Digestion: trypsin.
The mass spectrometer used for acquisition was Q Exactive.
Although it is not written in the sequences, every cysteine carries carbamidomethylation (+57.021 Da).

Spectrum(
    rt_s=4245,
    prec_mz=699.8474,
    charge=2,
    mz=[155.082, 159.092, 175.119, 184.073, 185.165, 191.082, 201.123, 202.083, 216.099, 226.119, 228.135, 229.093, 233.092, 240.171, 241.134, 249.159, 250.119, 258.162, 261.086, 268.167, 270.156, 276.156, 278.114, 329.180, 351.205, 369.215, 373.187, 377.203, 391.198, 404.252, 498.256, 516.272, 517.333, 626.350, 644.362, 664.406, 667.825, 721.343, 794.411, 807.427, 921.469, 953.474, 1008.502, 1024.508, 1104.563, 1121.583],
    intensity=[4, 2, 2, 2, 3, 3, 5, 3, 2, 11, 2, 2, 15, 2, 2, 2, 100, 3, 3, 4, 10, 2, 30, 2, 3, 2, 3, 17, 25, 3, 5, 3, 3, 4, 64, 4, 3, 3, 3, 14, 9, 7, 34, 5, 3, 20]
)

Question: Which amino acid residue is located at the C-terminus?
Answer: Lysine [K].

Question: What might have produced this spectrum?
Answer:
  NYLSNYPGLTEK	very high, 99%

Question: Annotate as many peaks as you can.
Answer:
155.082  int. PG
184.073  int. SN-H2O
201.123  int. LS
202.083  int. SN
250.119  a2
261.086  b2-NH3
268.167  int. PGL
276.156  y2
278.114  b2
369.215  int. PGLT
373.187  b3-H2O
377.203  y3
391.198  b3
498.256  int. PGLTE
626.350  y6-H2O
644.362  y6
807.427  y7
921.469  y8
1008.502  y9
1104.563  y10-NH3
1121.583  y10